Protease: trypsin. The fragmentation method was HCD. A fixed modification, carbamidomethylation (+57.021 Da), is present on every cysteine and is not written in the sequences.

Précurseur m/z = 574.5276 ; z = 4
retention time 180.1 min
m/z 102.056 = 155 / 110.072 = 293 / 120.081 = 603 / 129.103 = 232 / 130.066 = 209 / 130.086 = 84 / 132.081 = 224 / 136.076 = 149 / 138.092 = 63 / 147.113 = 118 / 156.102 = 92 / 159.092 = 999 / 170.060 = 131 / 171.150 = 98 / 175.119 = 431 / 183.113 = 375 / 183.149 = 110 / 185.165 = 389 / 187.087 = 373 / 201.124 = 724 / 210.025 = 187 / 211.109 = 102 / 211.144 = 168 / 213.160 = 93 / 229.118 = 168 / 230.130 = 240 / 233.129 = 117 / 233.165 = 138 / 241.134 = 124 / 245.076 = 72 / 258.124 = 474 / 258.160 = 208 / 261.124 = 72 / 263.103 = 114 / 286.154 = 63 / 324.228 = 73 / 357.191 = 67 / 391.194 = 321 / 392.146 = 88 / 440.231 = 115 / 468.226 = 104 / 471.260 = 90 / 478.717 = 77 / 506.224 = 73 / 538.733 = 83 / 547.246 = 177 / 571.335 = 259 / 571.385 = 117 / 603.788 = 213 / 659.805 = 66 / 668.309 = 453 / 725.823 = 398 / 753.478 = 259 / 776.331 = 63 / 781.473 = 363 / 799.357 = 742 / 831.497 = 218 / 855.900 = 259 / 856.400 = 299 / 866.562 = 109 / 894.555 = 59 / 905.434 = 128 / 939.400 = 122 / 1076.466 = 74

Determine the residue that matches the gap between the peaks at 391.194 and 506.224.
A gap of 115.030 fits aspartate (D), residue mass 115.027.

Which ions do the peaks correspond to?
y1+ = 175.119, y3+ = 391.194, y4+ = 506.224, y7++ = 478.717, y8++ = 547.246, y9++ = 603.788, y10++ = 668.309, y11++ = 725.823, y12++ = 799.357, y13++ = 855.900, y14++ = 905.434, b2+ = 229.118, y2-H2O+ = 286.154, y6-NH3+ = 776.331, y7-NH3+ = 939.400, y8-NH3+ = 1076.466, y8-NH3++ = 538.733, b2-H2O+ = 211.109, b4-H2O+ = 468.226, a1+ = 102.056, a2+ = 201.124, internal-VI-CO = 185.165, internal-VI = 213.160, internal-AW-CO = 230.130, internal-DE = 245.076, internal-AW = 258.124, internal-FD = 263.103, internal-VAW = 357.191, internal-FDE = 392.146, imm. H = 110.072, imm. F = 120.081, imm. Y = 136.076, imm. W = 159.092, y13++ isotope = 856.400

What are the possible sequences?
EVAWVIFDEIHYMRDSER (99%)

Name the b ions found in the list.
b2.

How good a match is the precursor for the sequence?
That is an error of +1.0 ppm, since the calculated m/z is 574.5270.

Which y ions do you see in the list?
y1, y3, y4, y7, y8, y9, y10, y11, y12, y13 and y14.

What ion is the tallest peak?
m/z 159.092 is assigned as imm. W, that is, the immonium ion of tryptophan.